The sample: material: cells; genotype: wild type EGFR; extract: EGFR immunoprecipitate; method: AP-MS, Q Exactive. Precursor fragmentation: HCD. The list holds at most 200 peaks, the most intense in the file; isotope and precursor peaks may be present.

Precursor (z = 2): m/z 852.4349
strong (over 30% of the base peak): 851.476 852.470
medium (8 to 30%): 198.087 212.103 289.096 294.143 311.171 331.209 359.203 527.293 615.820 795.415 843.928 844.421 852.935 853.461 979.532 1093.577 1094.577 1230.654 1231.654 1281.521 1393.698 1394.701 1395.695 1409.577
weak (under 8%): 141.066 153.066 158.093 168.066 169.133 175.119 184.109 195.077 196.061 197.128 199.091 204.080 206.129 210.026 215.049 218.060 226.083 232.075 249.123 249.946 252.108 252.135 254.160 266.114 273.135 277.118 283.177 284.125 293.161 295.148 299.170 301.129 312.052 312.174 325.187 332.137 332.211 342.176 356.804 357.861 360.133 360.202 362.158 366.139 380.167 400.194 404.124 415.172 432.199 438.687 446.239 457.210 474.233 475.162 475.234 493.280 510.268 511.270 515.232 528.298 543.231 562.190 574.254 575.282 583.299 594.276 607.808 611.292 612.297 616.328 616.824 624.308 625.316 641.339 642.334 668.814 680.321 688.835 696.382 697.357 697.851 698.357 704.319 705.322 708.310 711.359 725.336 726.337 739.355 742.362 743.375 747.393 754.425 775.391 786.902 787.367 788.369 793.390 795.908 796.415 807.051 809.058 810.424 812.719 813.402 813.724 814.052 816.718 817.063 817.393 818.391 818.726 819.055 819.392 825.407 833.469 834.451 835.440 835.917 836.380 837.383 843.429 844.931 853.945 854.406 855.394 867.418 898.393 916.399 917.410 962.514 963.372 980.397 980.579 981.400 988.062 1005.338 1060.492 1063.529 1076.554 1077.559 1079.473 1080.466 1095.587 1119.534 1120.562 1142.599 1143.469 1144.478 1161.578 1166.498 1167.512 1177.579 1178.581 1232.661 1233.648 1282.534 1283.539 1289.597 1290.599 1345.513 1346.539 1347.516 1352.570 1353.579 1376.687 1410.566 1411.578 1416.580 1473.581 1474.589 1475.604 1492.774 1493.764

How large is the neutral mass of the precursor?
Neutral mass: 1702.855 Da; formula: (m/z − 1.00728) × 2.

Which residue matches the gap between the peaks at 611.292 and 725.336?
Taking the difference yields 114.044, in agreement with asparagine (N), residue mass 114.043.

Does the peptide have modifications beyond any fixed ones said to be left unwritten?
No modifications to list.

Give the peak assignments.
158.09 y1-NH3 | 169.13 internal PV-CO | 175.12 y1 | 184.11 a2 | 195.08 b2-NH3 | 197.13 internal PV | 212.10 b2 | 252.11 internal HN | 273.14 internal YH-CO | 283.18 a3 | 293.16 b3-H2O | 294.14 b3-NH3 | 295.15 b3-NH3 M+1 | 301.13 internal YH | 311.17 b3 | 312.17 b3 M+1 | 325.19 internal PLN | 342.18 y3-NH3 | 359.20 y3 | 380.17 internal HNQ | 415.17 internal YHN | 446.24 a4 | 457.21 b4-NH3 | 474.23 b4 | 475.23 b4 M+1 | 493.28 internal PLNPA | 510.27 y5-NH3 | 511.27 y5-NH3 M+1 | 527.29 y5 | 528.30 y5 M+1 | 543.23 internal YHNQ | 583.30 a5 | 594.28 b5-NH3 | 611.29 b5 | 612.30 b5 M+1 | 615.82 y11²⁺ | 624.31 y6-NH3 | 625.32 y6-NH3 M+1 | 641.34 y6 | 688.84 y12-NH3²⁺ | 697.36 y12²⁺ | 708.31 b6-NH3 | 725.34 b6 | 726.34 b6 M+1 | 739.36 internal PVYHNQ | 754.43 y7 | 786.90 y14-NH3²⁺ | 795.42 y14²⁺ | 833.47 y8-H2O | 834.45 y8-NH3 | 836.38 b7-NH3 | 837.38 b7-NH3 M+1 | 843.43 precursor-H2O²⁺ | 843.93 precursor-NH3²⁺ | 962.51 y9-NH3 | 979.53 y9 | 1063.53 b9 | 1076.55 y10-NH3 | 1077.56 y10-NH3 M+1 | 1093.58 y10 | 1094.58 y10 M+1 | 1095.59 y10 M+2 | 1177.58 b10 | 1178.58 b10 M+1 | 1230.65 y11 | 1231.65 y11 M+1 | 1232.66 y11 M+2 | 1376.69 y12-NH3 | 1393.70 y12 | 1394.70 y12 M+1 | 1395.70 y12 M+2 | 1492.77 y13

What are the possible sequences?
NPVYHNQPLNPAPSR, near certain, 99%